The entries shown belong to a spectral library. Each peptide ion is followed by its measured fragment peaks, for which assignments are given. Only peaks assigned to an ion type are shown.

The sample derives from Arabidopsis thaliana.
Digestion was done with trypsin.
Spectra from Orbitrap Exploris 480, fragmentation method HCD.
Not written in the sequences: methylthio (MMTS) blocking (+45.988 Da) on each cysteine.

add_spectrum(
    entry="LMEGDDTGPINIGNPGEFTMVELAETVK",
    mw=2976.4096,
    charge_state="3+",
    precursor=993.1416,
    ions=[(120.08, 49, "imm F"), (129.10, 24, "y1-H2O"), (147.11, 46, "y1"), (155.08, 27, "internal-GP"), (217.14, 45, "a2"), (228.14, 34, "internal-IN"), (245.13, 22, "b2"), (284.13, 100, "internal-PGE"), (325.19, 18, "internal-PIN"), (347.23, 40, "y3"), (431.19, 21, "b4"), (476.27, 34, "y4"), (532.24, 21, "internal-PGEFT"), (547.31, 24, "y5"), (660.39, 48, "y6"), (775.89, 88, "y14++"), (789.44, 78, "y7"), (801.31, 27, "b8-H2O"), (819.32, 40, "b8"), (888.51, 98, "y8"), (1019.55, 58, "y9"), (1029.46, 27, "b10"), (1120.59, 90, "y10"), (1143.50, 51, "b11"), (1239.56, 25, "b12-NH3"), (1256.59, 37, "b12"), (1267.67, 66, "y11"), (1396.71, 39, "y12"), (1427.64, 35, "b14"), (1453.73, 32, "y13"), (1550.77, 73, "y14")]
)
Probability: 99%

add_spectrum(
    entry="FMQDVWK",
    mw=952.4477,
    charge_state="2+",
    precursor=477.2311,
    ions=[(120.08, 100, "imm F"), (129.10, 7, "y1-H2O"), (130.09, 7, "y1-NH3"), (147.11, 11, "y1"), (159.09, 22, "imm W"), (244.09, 9, "internal-QD"), (251.12, 52, "a2"), (260.11, 2, "internal-MQ"), (279.12, 5, "b2"), (315.18, 3, "y2-H2O"), (316.17, 4, "y2-NH3"), (329.17, 3, "y5-H2O++"), (333.19, 39, "y2"), (343.16, 15, "internal-QDV"), (375.13, 7, "internal-MQD"), (432.26, 12, "y3"), (474.20, 7, "internal-MQDV"), (529.24, 3, "internal-QDVW"), (547.29, 13, "y4"), (657.34, 9, "y5-H2O"), (658.32, 15, "y5-NH3"), (675.35, 28, "y5"), (806.39, 25, "y6")]
)
Probability: 99%

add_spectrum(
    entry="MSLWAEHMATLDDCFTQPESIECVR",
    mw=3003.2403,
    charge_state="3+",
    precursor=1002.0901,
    ions=[(120.08, 26, "imm F"), (159.09, 8, "imm W"), (175.12, 7, "y1"), (199.11, 4, "internal-PE-CO"), (219.08, 3, "b2"), (227.10, 4, "internal-PE"), (230.11, 4, "internal-TQ"), (231.06, 3, "internal-DD"), (231.11, 3, "internal-FT-H2O"), (249.12, 3, "internal-FT"), (265.03, 2, "internal-DC"), (269.08, 3, "internal-CF-CO"), (297.07, 4, "internal-CF"), (314.16, 7, "b3-H2O"), (332.17, 3, "b3"), (380.06, 3, "internal-DDC"), (423.19, 6, "y3"), (489.72, 15, "y8++"), (518.25, 3, "b4"), (544.75, 5, "y9-H2O++"), (552.23, 7, "y4"), (665.31, 5, "y5"), (751.33, 5, "b13++"), (752.34, 14, "y6"), (855.39, 3, "b7"), (881.39, 9, "y7"), (978.44, 100, "y8"), (986.43, 6, "b8"), (1057.47, 10, "b9"), (1089.48, 7, "y9-NH3"), (1106.50, 13, "y9"), (1140.50, 5, "b10-H2O"), (1158.51, 7, "b10"), (1207.55, 16, "y10"), (1271.61, 3, "b11"), (1386.63, 3, "b12"), (1501.66, 6, "b13"), (1502.65, 7, "b13 isotope"), (1650.64, 4, "b14"), (1651.65, 8, "b14 isotope")]
)
Probability: 99%

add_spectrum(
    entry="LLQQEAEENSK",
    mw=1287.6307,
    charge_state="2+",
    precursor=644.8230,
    ions=[(129.10, 10, "y1-H2O"), (130.09, 4, "y1-NH3"), (147.11, 11, "y1"), (199.18, 100, "a2"), (201.09, 6, "internal-EA"), (216.13, 4, "y2-H2O"), (227.18, 36, "b2"), (234.15, 16, "y2"), (240.10, 35, "internal-QE-H2O"), (242.15, 18, "internal-LQ"), (257.12, 16, "internal-QQ"), (258.11, 4, "internal-QE"), (312.12, 4, "internal-EAE-H2O"), (329.15, 4, "internal-QEA"), (330.13, 5, "internal-EAE"), (331.16, 5, "y3-NH3"), (348.19, 26, "y3"), (355.23, 14, "b3"), (368.16, 4, "internal-QQE-H2O"), (370.21, 4, "internal-LQQ"), (386.17, 5, "internal-QQE"), (458.71, 3, "y8-H2O++"), (459.22, 8, "y4-H2O"), (460.21, 5, "y4-NH3"), (477.23, 36, "y4"), (522.73, 74, "y9-H2O++"), (531.74, 6, "y9++"), (579.77, 5, "y10-NH3++"), (588.26, 9, "y5-H2O"), (606.27, 42, "y5"), (677.31, 68, "y6"), (788.35, 16, "y7-H2O"), (806.35, 67, "y7"), (916.41, 16, "y8-H2O"), (917.39, 49, "y8-NH3"), (934.41, 55, "y8"), (1044.46, 13, "y9-H2O"), (1045.45, 55, "y9-NH3"), (1062.47, 40, "y9"), (1175.56, 11, "y10")]
)
Probability: 99%